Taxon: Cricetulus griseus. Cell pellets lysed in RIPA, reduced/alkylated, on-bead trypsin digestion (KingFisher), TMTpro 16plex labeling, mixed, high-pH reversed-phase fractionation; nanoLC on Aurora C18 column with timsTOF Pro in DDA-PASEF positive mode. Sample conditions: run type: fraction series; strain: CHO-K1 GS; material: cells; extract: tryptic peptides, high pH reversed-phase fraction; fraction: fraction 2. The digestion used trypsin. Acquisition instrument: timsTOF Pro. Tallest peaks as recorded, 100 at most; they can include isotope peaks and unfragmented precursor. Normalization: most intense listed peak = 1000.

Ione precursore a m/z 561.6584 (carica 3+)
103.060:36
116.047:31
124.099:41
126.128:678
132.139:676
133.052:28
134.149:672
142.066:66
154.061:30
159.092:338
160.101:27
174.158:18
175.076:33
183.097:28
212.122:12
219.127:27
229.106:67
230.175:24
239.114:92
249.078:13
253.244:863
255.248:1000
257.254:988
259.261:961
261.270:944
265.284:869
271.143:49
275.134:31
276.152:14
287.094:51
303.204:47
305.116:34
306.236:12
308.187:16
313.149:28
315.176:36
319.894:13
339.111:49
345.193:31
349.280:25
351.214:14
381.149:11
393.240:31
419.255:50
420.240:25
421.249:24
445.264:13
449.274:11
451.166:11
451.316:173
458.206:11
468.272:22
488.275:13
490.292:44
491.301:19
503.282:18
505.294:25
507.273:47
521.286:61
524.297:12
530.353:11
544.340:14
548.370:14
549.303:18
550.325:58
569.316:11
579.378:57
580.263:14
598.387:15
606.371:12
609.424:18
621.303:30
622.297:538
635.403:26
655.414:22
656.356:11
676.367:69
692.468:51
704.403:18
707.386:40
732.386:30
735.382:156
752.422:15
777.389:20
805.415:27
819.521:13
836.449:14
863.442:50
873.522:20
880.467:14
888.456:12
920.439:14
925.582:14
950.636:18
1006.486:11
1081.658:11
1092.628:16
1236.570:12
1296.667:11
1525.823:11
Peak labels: 126.13: tag reporter, 132.14: tag reporter, 134.15: tag reporter, 622.30: b3+, 451.32: y1+, 735.38: b4+, 579.38: y2+, 692.47: y3+, 863.44: b5+, 507.27: b2+, 707.39: a4+, 420.24: b1+
Shortlist:
#1 (+304.21)-DSDIQQLQK(+304.21) (confidence 90%)
Chemical formula: C60[13C]14H125N15[15N]4O24
Theoretical neutral mass: 1681.9496 Da
Mass error: +2.2 ppm
Cleavages seen: 8 of 8
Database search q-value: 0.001
From protein: Mediator of RNA polymerase II transcription subunit 4 (MED4, A0A8C2MIR8)